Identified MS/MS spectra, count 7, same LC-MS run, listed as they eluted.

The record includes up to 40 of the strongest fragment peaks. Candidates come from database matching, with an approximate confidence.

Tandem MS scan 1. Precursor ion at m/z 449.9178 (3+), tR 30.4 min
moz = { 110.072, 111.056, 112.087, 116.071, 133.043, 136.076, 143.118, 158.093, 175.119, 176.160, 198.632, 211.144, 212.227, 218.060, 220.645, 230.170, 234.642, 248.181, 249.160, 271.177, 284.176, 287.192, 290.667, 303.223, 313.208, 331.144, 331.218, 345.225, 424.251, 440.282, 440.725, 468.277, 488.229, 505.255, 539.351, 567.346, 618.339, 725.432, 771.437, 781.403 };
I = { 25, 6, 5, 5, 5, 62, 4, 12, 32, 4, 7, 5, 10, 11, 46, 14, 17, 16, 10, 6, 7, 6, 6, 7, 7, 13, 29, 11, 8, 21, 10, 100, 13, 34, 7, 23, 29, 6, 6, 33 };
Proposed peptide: (+229.16)-THVYIC(+57.02)GLR
Reliability: 0.99
Bond coverage: 7 of 8
Organism: Synechococcus elongatus
Observed mass: 1346.732 Da
Fragment ions:
468.277 b2
136.076 Y immonium
505.255 y4
781.403 y6
175.119 y1
331.218 b1
618.339 y5
110.072 H immonium
567.346 b3
440.282 a2
234.642 b2++
230.170 cleaved tag
488.229 y4-NH3
331.144 int IC(+57.02)G
158.093 y1-NH3
345.225 y3
218.060 int C(+57.02)G
303.223 a1
539.351 a3
284.176 b3++
271.177 y2-NH3
112.087 R-NH3 immonium
133.043 C(cam) immonium

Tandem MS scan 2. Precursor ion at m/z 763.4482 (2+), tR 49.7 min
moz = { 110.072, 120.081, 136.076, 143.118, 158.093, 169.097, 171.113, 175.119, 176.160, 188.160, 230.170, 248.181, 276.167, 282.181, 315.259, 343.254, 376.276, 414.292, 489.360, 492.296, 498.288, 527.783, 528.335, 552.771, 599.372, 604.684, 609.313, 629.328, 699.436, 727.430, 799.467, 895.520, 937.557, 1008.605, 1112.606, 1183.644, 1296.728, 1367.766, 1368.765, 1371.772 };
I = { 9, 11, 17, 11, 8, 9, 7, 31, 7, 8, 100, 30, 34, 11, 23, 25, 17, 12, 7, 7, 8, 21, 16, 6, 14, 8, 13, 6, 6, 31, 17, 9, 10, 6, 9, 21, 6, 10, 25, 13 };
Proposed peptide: (+229.16)-IANAQPALLETR
Reliability: 0.99
Bond coverage: 9 of 11
Organism: Synechococcus elongatus
Observed mass: 1524.882 Da
Fragment ions:
230.170 cleaved tag
276.167 y2
727.430 b5
175.119 y1
343.254 b1
315.259 a1
1183.644 y11
799.467 y7
528.335 b3
599.372 b4
414.292 b2
282.181 int PAL
169.097 int PA
895.520 b7
1112.606 y10
158.093 y1-NH3
699.436 a5
1008.605 b8

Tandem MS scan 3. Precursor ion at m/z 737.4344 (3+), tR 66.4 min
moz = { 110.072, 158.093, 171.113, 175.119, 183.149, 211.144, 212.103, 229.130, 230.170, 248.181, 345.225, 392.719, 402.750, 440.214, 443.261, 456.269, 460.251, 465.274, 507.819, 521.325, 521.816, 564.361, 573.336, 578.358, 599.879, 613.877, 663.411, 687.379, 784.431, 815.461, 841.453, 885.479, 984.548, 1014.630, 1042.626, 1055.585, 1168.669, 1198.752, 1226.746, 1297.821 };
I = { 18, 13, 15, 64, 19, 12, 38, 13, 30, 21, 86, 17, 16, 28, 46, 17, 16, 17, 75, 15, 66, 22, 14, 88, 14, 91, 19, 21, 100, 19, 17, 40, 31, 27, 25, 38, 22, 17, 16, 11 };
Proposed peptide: (+229.16)-FRPTTPILAVTPNIDVAR
Reliability: 0.99
Bond coverage: 11 of 17
Organism: Synechococcus elongatus
Observed mass: 2209.281 Da
Fragment ions:
784.431 y7
613.877 b9++
578.358 b8++
345.225 y3
521.816 b7++
175.119 y1
885.479 y8
1055.585 y10
212.103 int PN
984.548 y9
230.170 cleaved tag
440.214 int PNID
1014.630 a7
1042.626 b7
1168.669 y11
687.379 y6
663.411 b10++
183.149 int PI-CO
815.461 b5-NH3
465.274 b6++
392.719 y7++
1198.752 a9
456.269 b6-H2O++
1226.746 b9
460.251 y4
171.113 int AV
573.336 y5
158.093 y1-NH3
229.130 y2-NH3
211.144 int PI

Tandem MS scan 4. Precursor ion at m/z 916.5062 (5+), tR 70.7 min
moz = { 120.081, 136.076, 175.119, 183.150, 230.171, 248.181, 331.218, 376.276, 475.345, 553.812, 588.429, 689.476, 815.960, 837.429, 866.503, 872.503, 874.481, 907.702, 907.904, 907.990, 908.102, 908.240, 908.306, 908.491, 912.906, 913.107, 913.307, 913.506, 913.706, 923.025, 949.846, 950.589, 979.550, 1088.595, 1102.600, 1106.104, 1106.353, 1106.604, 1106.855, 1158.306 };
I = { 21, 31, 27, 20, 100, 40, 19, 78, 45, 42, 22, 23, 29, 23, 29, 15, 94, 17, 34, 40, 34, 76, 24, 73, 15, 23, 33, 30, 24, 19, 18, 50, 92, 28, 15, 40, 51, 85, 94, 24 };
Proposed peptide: (+229.16)-TYGTNAIRPIGVSAITVVGSYRDPEQRPITADNFTIVK(+229.16)
Reliability: 0.90
Bond coverage: 13 of 37
Organism: Synechococcus elongatus
Observed mass: 4577.495 Da
Fragment ions:
230.171 cleaved tag
874.481 b23+++
979.550 y15++
1106.604 y17-H2O++ M+1
376.276 y1
950.589 y6
475.345 y2
553.812 b8++
1106.104 y17-H2O++
913.307 precursor-NH3^5 M+1
136.076 Y immonium
913.506 precursor-NH3^5 M+2
815.960 b14++
866.503 y13++
913.706 precursor-NH3^5 M+3
1158.306 y30+++
837.429 b6
689.476 y4
913.107 precursor-NH3^5
588.429 y3
120.081 F immonium
923.025 b16++
331.218 b1
949.846 b25+++
872.503 b15++
912.906 precursor-H2O^5

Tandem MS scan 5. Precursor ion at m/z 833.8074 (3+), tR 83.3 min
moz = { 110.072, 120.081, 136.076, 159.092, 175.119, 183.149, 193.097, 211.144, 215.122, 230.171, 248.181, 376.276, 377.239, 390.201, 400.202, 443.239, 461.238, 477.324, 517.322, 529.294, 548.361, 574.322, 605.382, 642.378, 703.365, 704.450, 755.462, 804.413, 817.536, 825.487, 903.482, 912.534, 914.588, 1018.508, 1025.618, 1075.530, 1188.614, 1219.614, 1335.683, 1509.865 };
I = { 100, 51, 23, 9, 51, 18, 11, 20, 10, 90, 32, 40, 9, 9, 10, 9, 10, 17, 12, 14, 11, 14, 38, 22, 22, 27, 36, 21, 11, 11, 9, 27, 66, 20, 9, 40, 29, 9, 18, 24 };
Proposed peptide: (+229.16)-C(+57.02)ALETVDGLFLHPLVGATK(+229.16)
Reliability: 0.99
Bond coverage: 17 of 18
Organism: Synechococcus elongatus
Observed mass: 2498.400 Da
Fragment ions:
110.072 H immonium
230.171 cleaved tag
914.588 y7
120.081 F immonium
1075.530 b8
376.276 y1
605.382 y4
1188.614 b9
704.450 y5
703.365 b4
804.413 b5
211.144 int PL
1018.508 b7
183.149 int PL-CO
1335.683 b10
477.324 y2
574.322 b3
517.322 y8-H2O++
548.361 y3
817.536 y6
461.238 b2
903.482 b6
390.201 b1

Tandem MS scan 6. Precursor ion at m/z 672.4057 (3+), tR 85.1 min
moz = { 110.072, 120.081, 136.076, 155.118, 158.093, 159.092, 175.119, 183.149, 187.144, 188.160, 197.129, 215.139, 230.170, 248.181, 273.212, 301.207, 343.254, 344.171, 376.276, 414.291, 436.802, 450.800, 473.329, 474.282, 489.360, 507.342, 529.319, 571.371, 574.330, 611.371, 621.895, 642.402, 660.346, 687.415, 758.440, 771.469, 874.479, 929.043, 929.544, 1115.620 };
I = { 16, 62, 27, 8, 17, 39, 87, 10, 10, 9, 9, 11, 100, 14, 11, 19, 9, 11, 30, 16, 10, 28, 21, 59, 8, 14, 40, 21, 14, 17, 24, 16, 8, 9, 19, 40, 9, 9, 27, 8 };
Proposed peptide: (+229.16)-ALK(+229.16)ELQTIADLWR
Reliability: 0.99
Bond coverage: 9 of 12
Observed mass: 2014.195 Da
Fragment ions:
230.170 cleaved tag
175.119 y1
474.282 y3
771.469 b10++
159.092 W immonium
450.800 b4++
621.895 b7++
571.371 b6++
301.207 b1
158.093 y1-NH3
414.291 b2
507.342 b5++
344.171 y2-NH3
273.212 a1
215.139 int TI
187.144 int TI-CO
874.479 y7
197.129 int TI-H2O
1115.620 y9
660.346 y5

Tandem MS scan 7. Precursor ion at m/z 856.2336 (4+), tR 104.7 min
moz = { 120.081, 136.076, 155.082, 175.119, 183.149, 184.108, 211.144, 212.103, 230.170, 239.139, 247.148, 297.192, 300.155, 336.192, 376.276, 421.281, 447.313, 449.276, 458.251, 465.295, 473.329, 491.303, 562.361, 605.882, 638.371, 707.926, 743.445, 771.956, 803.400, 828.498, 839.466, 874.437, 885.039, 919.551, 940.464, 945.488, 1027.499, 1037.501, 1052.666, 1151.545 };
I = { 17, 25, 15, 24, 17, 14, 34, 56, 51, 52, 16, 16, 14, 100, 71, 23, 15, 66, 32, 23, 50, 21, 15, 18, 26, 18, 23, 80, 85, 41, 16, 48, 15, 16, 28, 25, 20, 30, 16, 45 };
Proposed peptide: (+229.16)-VQK(+229.16)DPIAFGAGLLSAVLQQSPQQEPWR
Reliability: 0.90
Bond coverage: 11 of 26
Organism: Synechococcus elongatus
Observed mass: 3420.905 Da
Fragment ions:
771.956 b11++
230.170 cleaved tag
828.498 b12++
458.251 y3
940.464 y7
175.119 y1
465.295 b4++
743.445 b10++
1027.499 y8
605.882 b7++
707.926 b9++
120.081 F immonium
919.551 b14-H2O++
885.039 b13++

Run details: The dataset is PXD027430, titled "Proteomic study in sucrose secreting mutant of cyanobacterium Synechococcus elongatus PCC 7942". Species: Synechococcus elongatus PCC 7942 = FACHB-805. Proteomic analysis of a Synechococcus elongatus PCC 7942 strain engineered for inducible sucrose secretion, to see how sucrose export changes the proteome. Samples were TMT-labelled and pooled, so the single run holds several conditions mixed together. Protein pellets digested with trypsin in ammonium bicarbonate/trifluoroethanol after TCEP/iodoacetamide; C18 StageTip cleanup; TMT labelling, pooled, SepPak cleanup; nanoLC C18 125 min gradient; Q Exactive HF-X, top-10 HCD. Peptides were produced with trypsin as the protease.